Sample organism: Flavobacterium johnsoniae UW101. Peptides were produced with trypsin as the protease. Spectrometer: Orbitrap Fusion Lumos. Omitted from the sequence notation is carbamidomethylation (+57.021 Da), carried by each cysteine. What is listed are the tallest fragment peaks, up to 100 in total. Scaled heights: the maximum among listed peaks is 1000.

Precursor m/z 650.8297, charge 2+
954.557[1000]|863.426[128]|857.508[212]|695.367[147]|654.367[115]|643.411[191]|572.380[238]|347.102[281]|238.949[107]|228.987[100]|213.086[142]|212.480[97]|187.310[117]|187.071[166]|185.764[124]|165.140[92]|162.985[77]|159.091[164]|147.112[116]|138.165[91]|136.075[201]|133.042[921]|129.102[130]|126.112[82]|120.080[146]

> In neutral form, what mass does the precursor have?
1299.645 Da [(m/z − 1.00728) × 2].

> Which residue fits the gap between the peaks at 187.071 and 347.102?
Measured gap 160.031 versus residue mass 160.031: a match to cysteine (C) with carbamidomethylation.

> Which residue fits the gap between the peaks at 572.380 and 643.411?
The interval measures 71.031 and matches alanine (A), residue mass 71.037.

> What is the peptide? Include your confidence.
DACPDVAGLAALK (0.99)

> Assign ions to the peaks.
129.102 [y1-H2O] | 133.042 [immonium C(cam)] | 147.112 [y1] | 187.071 [b2] | 213.086 [PD internal] | 347.102 [b3] | 572.380 [y6] | 643.411 [y7] | 857.508 [y9] | 954.557 [y10]

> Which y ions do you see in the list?
y1, y6, y7, y9 and y10.

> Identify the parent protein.
OmpA/MotB domain protein (Fjoh_0697, A5FM39), residues 285 to 297.